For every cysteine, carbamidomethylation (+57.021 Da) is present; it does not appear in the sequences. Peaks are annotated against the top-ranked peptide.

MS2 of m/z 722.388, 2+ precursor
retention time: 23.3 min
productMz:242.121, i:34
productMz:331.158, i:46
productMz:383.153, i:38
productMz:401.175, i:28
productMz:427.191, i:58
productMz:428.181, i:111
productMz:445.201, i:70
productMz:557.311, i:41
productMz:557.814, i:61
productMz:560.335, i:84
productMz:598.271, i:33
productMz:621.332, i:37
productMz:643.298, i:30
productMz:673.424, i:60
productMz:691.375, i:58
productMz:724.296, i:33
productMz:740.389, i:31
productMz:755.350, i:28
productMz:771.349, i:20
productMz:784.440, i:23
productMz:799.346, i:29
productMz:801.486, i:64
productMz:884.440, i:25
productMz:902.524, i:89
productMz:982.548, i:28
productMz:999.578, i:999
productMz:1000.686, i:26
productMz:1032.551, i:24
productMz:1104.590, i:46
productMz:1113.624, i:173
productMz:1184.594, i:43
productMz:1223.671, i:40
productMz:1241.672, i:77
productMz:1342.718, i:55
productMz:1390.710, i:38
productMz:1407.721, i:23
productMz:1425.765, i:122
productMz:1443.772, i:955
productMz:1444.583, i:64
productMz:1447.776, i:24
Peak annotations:
b4	331.16
b5-18	427.19
b5-17	428.18
b5	445.20
y10^2	557.31
y5	560.34
y12^2	621.33
b7	643.30
y6	673.42
b8	771.35
y7-17	784.44
y7	801.49
b9	884.44
y8	902.52
y9-17	982.55
y9	999.58
y10	1113.62
b12	1184.59
y12-18	1223.67
y12	1241.67
y13	1342.72
precursor	1443.77
First choice: TTGANPTQLSNVIK
P(correct): 0.99
Modifications: none; Matched intensity: 81%; Observed mass: 1442.761 Da; Residues the ladder does not order: G3-A4, S10-V12, I13-K14

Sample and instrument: Source organism: Periconia digitata. The sample: strain: Y3 (CNCM I-4278); material: mycelium. The digest was prepared with trypsin. The peptides were measured on timsTOF Pro.